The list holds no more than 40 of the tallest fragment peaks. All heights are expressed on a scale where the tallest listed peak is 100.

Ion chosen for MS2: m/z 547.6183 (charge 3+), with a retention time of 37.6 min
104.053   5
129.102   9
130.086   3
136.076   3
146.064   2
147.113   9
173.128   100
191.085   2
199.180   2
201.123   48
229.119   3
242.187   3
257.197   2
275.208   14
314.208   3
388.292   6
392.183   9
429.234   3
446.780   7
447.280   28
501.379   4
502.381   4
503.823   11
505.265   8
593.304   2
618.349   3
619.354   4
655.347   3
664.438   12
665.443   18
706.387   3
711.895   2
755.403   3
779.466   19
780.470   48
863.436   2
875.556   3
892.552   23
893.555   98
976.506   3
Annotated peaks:
y1 147.113
y7 863.436
y8 976.506
y11 2+ 655.347
y12 2+ 711.895
y13 2+ 755.403
y1-H2O 129.102
y1-NH3 130.086
a2 191.085
immonium M 104.053
immonium Y 136.076
Rank 1: MSLGYLLEKDVMNK
ID confidence: 0.90
PTMs: none
Chemical formula: C72H121N17O22S2
Calculated mass: 1639.8314 Da
Mass error: +1.0 ppm
Share of listed intensity explained: 8%
Cleavages seen: 6 of 13
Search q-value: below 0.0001
Protein's organism: Cellulophaga lytica
Observed mass: 1639.833 Da
Residues the ladder does not order: G4-L6, E8-N13
Further peaks fit a co-eluting peptide: SLLDYLIKK (2+, m/z 546.84): b2 201.123, y2 275.208, b3 314.208, y3 388.292, b4 429.234, y4 501.379, y5 664.438, y6 779.466, y7 892.552

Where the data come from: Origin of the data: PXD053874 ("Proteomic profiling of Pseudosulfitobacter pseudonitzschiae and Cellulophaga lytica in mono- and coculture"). Organisms in this study: Cellulophaga lytica and Pseudosulfitobacter pseudonitzschiae. The sample: material: cells from agar colonies; medium: RMAR agar (1.2% agar). Cleaved with trypsin. Mass spectrometer: Orbitrap Exploris 480. Fragmentation method: HCD.